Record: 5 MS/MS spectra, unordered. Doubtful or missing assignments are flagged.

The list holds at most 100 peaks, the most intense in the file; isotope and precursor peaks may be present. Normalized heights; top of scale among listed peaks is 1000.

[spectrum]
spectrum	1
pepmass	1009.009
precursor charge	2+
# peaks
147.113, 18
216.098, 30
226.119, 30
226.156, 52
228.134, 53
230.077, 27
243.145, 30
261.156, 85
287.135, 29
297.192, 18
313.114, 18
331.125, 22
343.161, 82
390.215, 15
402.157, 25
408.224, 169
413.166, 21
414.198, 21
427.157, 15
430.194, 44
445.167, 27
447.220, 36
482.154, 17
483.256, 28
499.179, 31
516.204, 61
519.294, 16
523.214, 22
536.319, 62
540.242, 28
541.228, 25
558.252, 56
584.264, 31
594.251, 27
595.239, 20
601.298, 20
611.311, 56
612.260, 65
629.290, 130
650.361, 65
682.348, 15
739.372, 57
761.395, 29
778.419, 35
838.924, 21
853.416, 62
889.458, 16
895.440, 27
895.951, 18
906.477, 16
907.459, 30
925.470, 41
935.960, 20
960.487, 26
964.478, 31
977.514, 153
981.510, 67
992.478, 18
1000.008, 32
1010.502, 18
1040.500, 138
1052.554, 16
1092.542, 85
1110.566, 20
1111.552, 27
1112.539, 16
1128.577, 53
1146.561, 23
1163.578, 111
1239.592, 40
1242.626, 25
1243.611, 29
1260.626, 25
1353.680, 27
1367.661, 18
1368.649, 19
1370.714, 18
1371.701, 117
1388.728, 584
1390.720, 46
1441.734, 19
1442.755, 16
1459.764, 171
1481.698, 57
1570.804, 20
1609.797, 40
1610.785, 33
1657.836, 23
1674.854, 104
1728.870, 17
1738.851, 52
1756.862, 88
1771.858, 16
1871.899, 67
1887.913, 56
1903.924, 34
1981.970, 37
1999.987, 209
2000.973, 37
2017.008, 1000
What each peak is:
ion	m/z
precursor	2017.008
y12	1388.728
y13	1459.764
y3	408.224
y8	977.514
b10	1040.500
b6	629.290
y12-NH3	1371.701
y10	1163.578
y15	1674.854
b16	1756.862
y9	1092.542
y2	261.156
b3	343.161
y5	650.361
b6-NH3	612.260
y4	536.319
b14	1481.698
b5	558.252
internal PKADAQ	611.311
b2	228.134
internal PK	226.156
b16-H2O	1738.851
b4	430.194
b9	925.470
b15	1609.797
b12	1239.592
y6	778.419
y17	1903.924
precursor-H2O^2	1000.008
internal SQ	216.098
y2-H2O	243.145
b9-H2O	907.459
internal SQA	287.135
y6-NH3	761.395
internal PKADA	483.256
b5-H2O	540.242
internal ND	230.077
internal NDSQ	445.167
y16^2	895.440
y8-NH3	960.487
b5-NH3	541.228
y15-NH3	1657.836
y10-NH3	1146.561
internal DSQ	331.125
b4-NH3	413.166
b17^2	935.960
a6	601.298
y14-NH3	1570.804
y12-H2O	1370.714
b13	1367.661
internal APK	297.192
y1	147.113
internal DSQ-H2O	313.114
a16	1728.870
y7-NH3	889.458
y4-NH3	519.294
y16-H2O	1771.858
y7	906.477
y3-H2O	390.215
Matches:
#1 LNDSQAPKADAQQNKFNK, high, 99%
Chemical formula: C85H137N27O30 | Bond coverage: 16 of 17 | Species: Staphylococcus aureus

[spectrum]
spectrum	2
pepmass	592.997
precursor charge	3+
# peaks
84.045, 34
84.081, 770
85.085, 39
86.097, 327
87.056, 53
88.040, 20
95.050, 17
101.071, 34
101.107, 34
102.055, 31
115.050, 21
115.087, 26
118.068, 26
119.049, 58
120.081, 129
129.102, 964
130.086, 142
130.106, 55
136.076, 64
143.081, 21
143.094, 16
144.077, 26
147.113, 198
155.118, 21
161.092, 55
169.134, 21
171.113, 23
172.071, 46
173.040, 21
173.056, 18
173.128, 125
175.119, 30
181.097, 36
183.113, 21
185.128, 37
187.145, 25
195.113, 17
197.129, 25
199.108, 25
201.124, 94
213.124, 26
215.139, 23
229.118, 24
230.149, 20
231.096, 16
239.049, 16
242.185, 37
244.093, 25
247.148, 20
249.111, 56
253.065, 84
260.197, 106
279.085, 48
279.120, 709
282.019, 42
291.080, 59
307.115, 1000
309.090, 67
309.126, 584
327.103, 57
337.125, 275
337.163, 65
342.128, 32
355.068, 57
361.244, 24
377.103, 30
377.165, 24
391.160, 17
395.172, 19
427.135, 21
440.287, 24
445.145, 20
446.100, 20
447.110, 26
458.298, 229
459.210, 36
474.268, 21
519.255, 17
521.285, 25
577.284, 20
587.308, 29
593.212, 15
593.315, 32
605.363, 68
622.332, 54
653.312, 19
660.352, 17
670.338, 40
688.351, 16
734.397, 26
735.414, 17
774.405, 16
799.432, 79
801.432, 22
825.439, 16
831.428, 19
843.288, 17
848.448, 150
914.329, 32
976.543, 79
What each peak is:
ion	m/z
y1-H2O	129.102
K-NH3 immonium	84.081
L/I immonium	86.097
y4	458.298
y1	147.113
y7	848.448
y1-NH3	130.086
F immonium	120.081
y2	260.197
y8	976.543
y5	605.363
y1-H2O isotope	130.106
N immonium	87.056
b6-H2O	670.338
K-NH3 immonium isotope	85.085
y2-H2O	242.185
internal TVEE	459.210
a1	101.107
E-H2O immonium	84.045
E immonium	102.055
b5	587.308
b2-NH3	213.124
y3	361.244
y4-H2O	440.287
b7	801.432
b2	230.149
y7-NH3	831.428
internal KNEF	519.255
internal NEF	391.160
a6	660.352
b6	688.351
Matches:
#1 KTVEETIKNEFPTLK, high, 99%
Chemical formula: C80H133N19O26 | Bond coverage: 10 of 14 | Species: Saccharomyces cerevisiae

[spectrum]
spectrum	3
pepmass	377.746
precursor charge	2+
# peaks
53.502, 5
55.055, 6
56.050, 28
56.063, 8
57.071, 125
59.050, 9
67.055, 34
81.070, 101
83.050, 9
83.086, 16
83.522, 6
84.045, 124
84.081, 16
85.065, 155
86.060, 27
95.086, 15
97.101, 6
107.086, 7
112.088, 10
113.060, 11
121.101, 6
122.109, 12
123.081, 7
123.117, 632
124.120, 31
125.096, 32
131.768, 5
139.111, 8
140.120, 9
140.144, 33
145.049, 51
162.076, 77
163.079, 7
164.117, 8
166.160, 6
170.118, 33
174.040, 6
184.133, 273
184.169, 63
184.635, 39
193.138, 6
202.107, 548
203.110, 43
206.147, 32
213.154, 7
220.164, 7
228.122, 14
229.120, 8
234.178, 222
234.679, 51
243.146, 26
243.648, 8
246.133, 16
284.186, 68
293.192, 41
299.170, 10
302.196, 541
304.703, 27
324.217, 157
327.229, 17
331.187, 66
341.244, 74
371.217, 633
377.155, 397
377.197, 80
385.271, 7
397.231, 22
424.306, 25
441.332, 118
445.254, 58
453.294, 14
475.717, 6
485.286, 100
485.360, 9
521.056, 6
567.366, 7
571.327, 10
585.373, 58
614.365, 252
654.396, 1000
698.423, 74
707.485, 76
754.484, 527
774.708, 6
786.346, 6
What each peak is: nothing assigned
Matches: no confident match

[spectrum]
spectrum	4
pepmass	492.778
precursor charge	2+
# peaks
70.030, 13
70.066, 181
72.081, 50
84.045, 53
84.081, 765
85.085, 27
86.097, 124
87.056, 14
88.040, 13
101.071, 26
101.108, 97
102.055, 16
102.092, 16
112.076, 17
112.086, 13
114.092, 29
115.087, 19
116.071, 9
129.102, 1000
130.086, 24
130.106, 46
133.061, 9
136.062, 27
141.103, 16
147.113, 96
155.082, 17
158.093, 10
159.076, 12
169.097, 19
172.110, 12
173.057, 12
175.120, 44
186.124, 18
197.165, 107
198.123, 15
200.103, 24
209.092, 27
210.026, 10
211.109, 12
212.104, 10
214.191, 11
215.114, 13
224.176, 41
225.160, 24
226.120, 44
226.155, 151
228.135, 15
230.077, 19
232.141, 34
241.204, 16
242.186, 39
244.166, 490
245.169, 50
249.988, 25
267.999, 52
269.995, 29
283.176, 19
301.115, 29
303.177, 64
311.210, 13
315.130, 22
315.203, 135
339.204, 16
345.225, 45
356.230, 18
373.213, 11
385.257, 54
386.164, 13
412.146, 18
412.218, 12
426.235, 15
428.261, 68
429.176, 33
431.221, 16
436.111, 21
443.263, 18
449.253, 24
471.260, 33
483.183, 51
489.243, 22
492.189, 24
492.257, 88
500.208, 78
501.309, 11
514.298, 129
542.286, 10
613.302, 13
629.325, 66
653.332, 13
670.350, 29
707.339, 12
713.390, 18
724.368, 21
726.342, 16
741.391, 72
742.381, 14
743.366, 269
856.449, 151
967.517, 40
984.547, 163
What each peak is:
ion	m/z
y1-H2O	129.102
K-NH3 immonium	84.081
y2	244.166
y7	743.366
P immonium	70.066
precursor	984.547
y2-H2O	226.155
y8	856.449
y3	315.203
y5	514.298
L/I immonium	86.097
a1	101.108
y1	147.113
b7	741.391
y6	629.325
Q-NH3 immonium	84.045
y2 isotope	245.169
y1-H2O isotope	130.106
b2-H2O	224.176
b2	242.186
b4	471.260
internal NDAQ	429.176
internal NDA	301.115
b6	670.350
K-NH3 immonium isotope	85.085
Q immonium	101.071
y1-NH3	130.086
b2-NH3	225.160
internal DAQ	315.130
b7-NH3	724.368
b3	356.230
a7	713.390
y4	443.263
y7-NH3	726.342
b3-NH3	339.204
y4-NH3	426.235
N immonium	87.056
D immonium	88.040
b6-NH3	653.332
internal DAQA	386.164
a2	214.191
Matches:
#1 KLNDAQAPK, high, 99%
Chemical formula: C42H73N13O14 | Bond coverage: 8 of 8 | Species: Staphylococcus aureus

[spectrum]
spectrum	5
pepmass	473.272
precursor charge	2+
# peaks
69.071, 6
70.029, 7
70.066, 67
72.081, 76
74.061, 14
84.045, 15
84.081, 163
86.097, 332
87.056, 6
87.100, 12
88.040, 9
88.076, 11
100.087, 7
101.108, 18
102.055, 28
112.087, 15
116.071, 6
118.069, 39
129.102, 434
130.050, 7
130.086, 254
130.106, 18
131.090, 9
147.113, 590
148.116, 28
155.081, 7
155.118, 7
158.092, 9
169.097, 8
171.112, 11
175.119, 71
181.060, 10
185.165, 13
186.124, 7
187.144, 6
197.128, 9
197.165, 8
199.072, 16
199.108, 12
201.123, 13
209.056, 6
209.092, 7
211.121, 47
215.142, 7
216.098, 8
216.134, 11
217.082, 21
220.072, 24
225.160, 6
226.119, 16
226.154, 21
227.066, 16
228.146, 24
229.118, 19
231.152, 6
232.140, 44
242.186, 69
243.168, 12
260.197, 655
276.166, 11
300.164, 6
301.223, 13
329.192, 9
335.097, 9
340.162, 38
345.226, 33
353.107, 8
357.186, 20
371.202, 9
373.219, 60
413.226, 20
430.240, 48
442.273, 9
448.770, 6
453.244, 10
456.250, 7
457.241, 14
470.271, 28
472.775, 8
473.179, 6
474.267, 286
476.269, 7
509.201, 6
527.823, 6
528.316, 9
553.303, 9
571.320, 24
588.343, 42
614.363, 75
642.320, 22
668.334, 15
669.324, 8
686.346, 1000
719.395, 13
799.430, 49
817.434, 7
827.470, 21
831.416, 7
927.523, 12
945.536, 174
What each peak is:
ion	m/z
b6	686.346
y2	260.197
y1	147.113
y1-H2O	129.102
L/I immonium	86.097
y1-NH3	130.086
precursor	945.536
K-NH3 immonium	84.081
y2-H2O	242.186
b7	799.430
b2-NH3	211.121
b3-NH3	340.162
y1 isotope	148.116
E immonium	102.055
b4	470.271
b2	228.146
b5	571.320
internal TD	217.082
b3	357.186
internal DI	229.118
y1-H2O isotope	130.106
K immonium	101.108
internal TD-H2O	199.072
E-H2O immonium	84.045
R-NH3 immonium	112.087
b6-H2O	668.334
T immonium	74.061
internal DI-CO	201.123
y2-NH3	243.168
L/I immonium isotope	87.100
b4-NH3	453.244
b5-H2O	553.303
y1-NH3 isotope	131.090
a3	329.192
D immonium	88.040
b6-NH3	669.324
y4	476.269
Matches:
#1 AREITDIK, fairly high, 85%
#2 another sequence or form, very low, 15%
Chemical formula: C40H72N12O14 | Bond coverage: 6 of 7 | Species: Saccharomyces cerevisiae

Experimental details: Organism(s): Saccharomyces cerevisiae. Yeast glass-bead lysis in NP-40 buffer, GFP-Trap immunoprecipitation, on-bead trypsin digest, C18 StageTip cleanup; 30 cm C18 column, 90 min gradient, Q Exactive HF, data-dependent top15 HCD. Digestion: trypsin. The data come from Q Exactive HF. Multiply charged fragments may be listed at their singly charged m/z, since the data were charge-deconvoluted.